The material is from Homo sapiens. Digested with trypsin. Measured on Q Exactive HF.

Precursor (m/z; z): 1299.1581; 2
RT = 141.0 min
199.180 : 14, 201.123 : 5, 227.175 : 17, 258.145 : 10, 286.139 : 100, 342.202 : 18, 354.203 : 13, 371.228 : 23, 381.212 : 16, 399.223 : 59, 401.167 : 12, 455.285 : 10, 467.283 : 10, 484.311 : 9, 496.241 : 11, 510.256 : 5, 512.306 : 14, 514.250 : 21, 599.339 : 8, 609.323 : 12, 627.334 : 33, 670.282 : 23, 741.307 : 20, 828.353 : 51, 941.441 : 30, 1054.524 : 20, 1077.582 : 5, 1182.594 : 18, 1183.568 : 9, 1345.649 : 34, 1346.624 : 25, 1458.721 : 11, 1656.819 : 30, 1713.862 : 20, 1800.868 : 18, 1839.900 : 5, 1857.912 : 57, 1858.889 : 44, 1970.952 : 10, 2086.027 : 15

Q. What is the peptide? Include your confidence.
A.
- GDLLIDIGSGPTIYQLLSAC[+57.0215]ESFK	0.99

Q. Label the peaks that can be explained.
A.
199.180  int LL-CO
201.123  int LS
227.175  int LL
258.145  a3
286.139  b3
342.202  int DLL
371.228  a4
381.212  y3
399.223  b4
455.285  int DLLI
484.311  a5
510.256  y4
512.306  b5
599.339  a6
609.323  b6-H2O
627.334  b6
670.282  y5
828.353  y7
941.441  y8
1054.524  y9
1182.594  y10
1345.649  y11
1458.721  y12
1656.819  y14
1713.862  y15
1800.868  y16
1839.900  y17-H2O
1857.912  y17
1970.952  y18
2086.027  y19

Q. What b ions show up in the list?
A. b3, b4, b5 and b6.

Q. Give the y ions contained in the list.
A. y3, y4, y5, y7, y8, y9, y10, y11, y12, y14, y15, y16, y17, y18 and y19.

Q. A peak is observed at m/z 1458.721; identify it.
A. m/z 1458.721 = y12; the last 12 residues (IYQLLSACESFK), charge 1+.

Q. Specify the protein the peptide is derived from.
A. Nicotinamide N-methyltransferase (NNMT, P40261), residues 56 to 79.